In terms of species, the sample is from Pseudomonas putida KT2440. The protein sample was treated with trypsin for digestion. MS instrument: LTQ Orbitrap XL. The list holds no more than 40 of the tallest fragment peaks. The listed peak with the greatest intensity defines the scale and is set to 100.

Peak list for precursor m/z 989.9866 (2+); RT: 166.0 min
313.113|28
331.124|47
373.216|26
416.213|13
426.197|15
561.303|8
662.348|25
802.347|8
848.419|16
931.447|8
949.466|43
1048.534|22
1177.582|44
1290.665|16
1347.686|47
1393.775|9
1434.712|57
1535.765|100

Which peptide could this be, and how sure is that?
GGDTITSGLEVTWTSTPTR
Confidence: 99%

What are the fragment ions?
{"y3 +PTR": 373.216, "y5 +ST": 561.303, "y6 +T": 662.348, "y7 +W": 848.419, "y8 +T": 949.466, "y9 +V": 1048.534, "y10 +E": 1177.582, "y11 +L": 1290.665, "y12 +G": 1347.686, "y13 +S": 1434.712, "y14 +T": 1535.765, "b4": 331.124, "b10": 931.447, "b4-H2O": 313.113, "b5-H2O": 426.197}

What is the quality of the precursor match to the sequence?
Theory gives m/z 989.9895; the error is then -2.9 ppm.